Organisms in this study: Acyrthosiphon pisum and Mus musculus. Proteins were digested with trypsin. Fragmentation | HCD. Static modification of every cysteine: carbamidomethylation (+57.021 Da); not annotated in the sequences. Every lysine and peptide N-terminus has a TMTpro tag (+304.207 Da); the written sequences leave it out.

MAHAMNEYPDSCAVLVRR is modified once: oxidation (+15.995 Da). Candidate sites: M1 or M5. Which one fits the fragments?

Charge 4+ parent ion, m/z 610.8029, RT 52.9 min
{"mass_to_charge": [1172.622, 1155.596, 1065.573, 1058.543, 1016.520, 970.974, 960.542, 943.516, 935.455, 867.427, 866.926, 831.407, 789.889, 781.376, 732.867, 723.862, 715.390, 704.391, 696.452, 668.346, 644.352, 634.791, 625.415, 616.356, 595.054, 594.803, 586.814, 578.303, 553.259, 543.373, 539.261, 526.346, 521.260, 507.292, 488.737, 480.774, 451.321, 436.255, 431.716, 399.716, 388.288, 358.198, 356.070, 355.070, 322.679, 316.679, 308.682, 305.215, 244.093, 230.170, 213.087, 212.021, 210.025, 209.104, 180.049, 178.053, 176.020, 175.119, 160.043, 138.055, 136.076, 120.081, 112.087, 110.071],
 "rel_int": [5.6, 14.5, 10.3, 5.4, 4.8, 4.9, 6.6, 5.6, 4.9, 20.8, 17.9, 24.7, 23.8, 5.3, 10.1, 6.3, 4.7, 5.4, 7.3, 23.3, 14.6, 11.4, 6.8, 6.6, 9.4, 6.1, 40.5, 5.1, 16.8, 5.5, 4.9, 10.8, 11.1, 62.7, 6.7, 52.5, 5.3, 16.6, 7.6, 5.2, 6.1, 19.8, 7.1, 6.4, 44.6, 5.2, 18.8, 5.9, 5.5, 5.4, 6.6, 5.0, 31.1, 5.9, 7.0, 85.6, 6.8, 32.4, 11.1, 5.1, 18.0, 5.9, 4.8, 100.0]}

MAHAM(ox)NEYPDSCAVLVRR, with M5 as the site. Fits M5, not M1: b3^2 at 322.679, b4^2 at 358.198 and b2 at 507.292.

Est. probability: 99%
Ions assigned:
immonium H 110.07
immonium R-NH3 112.09
immonium Y 136.08
y1 175.12
internal-AH 209.10
internal-PD 213.09
internal-NE 244.09
tag ion 305.22
b3^2 322.68
b4^2 358.20
b5^2 431.72
b1 436.26
y8^2 480.77
b6^2 488.74
b2 507.29
y4-NH3 526.35
y4 543.37
b7^2 553.26
y10-NH3^2 578.30
y10^2 586.81
prec-CH4SO^4 594.80
prec-CH4SO^4 M+1 595.05
a3 616.36
y5-NH3 625.42
b8^2 634.79
b3 644.35
y11^2 668.35
y6-NH3 696.45
b4 715.39
y12-H2O^2 723.86
y12^2 732.87
y13-NH3^2 781.38
y13^2 789.89
y8-NH3 943.52
y8 960.54
y9-NH3 1058.54
y10-NH3 1155.60
y10 1172.62